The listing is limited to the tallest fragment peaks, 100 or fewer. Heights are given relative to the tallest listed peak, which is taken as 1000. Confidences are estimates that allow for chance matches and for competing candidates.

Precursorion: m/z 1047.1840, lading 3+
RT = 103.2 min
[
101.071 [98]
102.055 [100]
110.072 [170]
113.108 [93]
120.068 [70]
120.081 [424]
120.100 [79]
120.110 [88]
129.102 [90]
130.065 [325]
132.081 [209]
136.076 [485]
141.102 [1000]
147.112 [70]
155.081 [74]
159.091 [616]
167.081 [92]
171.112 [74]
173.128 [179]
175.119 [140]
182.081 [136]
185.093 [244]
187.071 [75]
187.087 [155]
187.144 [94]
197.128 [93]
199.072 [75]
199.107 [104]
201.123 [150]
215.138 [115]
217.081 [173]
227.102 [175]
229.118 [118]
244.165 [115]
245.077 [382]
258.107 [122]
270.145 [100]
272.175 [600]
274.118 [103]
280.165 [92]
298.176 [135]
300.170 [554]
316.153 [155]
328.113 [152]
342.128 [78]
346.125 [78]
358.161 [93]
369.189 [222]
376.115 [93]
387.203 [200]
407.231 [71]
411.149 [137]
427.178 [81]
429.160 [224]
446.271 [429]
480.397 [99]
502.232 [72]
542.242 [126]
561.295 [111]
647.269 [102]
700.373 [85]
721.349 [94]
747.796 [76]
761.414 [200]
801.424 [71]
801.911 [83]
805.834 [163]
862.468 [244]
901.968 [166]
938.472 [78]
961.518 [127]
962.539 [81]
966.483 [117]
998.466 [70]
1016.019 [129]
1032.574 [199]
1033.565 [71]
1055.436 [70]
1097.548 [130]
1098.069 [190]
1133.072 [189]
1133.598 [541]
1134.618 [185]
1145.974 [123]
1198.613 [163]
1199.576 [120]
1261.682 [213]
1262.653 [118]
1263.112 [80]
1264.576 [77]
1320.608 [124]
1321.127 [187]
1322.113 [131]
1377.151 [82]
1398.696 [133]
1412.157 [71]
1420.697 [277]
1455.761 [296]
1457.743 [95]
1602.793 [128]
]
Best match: IWSLDEMAYVESLFGHQTAVTSIDALSR
Reliability: confident, 99%
Formula: C140H215N35O45S | Precursor error: -1.0 ppm | Intensity explained: 55% | Bonds covered: 20 of 27 | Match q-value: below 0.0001 | Protein: LD17611p (U3-55K, Q8MSW9) | Protein positions: 282-309 | Species: Drosophila melanogaster | Observed mass: 3138.530 Da | Order not fixed by the main ion series: I1-W2, L4-D5, S12-L13, G15-H16, S22-I23, A25-S27
Matched peaks:
159.091 → imm W
272.175 → a(2)
300.170 → b(2)
1133.598 → y(11)
136.076 → imm Y
446.271 → y(4)
120.081 → imm F
245.077 → DE internal
1455.761 → y(14)
1420.697 → y(26)^2
862.468 → y(8)
369.189 → b(3)-H2O
1261.682 → y(12)
761.414 → y(7)
387.203 → b(3)
1032.574 → y(10)
1133.072 → y(21)^2
173.128 → SL-CO internal
217.081 → ES internal
110.072 → imm H
901.968 → y(17)^2
1198.613 → y(22)^2
201.123 → SL internal
175.119 → y(1)
1097.548 → y(20)^2
1016.019 → y(19)^2
1602.793 → y(15)
961.518 → y(9)
229.118 → LD internal
966.483 → y(18)^2
561.295 → y(5)
274.118 → WS internal
102.055 → imm E
101.071 → imm Q
376.115 → DEM internal
358.161 → LDE internal
801.911 → y(15)^2
1377.151 → y(25)^2
1263.112 → y(23)^2
199.072 → ES-H2O internal
187.071 → DA internal
171.112 → AV internal
1412.157 → y(26)-NH3^2

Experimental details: Sample origin: Drosophila melanogaster. Proteins were digested with trypsin. Precursors were fragmented using HCD; instrument: Q Exactive.